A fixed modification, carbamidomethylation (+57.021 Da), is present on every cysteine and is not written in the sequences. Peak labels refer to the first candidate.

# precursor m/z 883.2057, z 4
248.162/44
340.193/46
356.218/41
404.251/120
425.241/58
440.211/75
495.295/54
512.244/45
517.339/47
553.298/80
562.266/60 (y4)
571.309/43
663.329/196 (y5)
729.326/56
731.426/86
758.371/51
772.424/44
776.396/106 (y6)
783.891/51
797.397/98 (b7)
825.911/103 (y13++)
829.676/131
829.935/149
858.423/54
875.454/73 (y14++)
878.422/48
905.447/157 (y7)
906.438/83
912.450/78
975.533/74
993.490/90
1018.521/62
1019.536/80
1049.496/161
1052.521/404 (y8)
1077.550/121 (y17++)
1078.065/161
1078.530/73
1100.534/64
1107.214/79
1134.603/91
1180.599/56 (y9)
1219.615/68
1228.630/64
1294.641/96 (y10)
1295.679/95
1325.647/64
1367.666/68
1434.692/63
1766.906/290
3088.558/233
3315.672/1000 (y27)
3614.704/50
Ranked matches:
1. TIPEINESLEHLYLQVNEINKFELTNICR - fairly confident
Modifications: only the fixed ones
Formula: C156H249N41O50S
Calculated monoisotopic mass: 3528.7923 Da
Intensity explained: 42%
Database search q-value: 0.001
Order not fixed by the main ion series: T1-I2, P3-E7, S8-L12, Y13-Q15, N17-I19, N26-R29

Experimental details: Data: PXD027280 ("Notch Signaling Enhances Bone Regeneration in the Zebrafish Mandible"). Sample: Danio rerio. Recorded for this sample: material: regenerating mandible tissue. Proteolysis was carried out with trypsin. Mass spectrometer: Q Exactive HF. Fragment m/z values are singly charged equivalents where a charge could be assigned, and as recorded otherwise.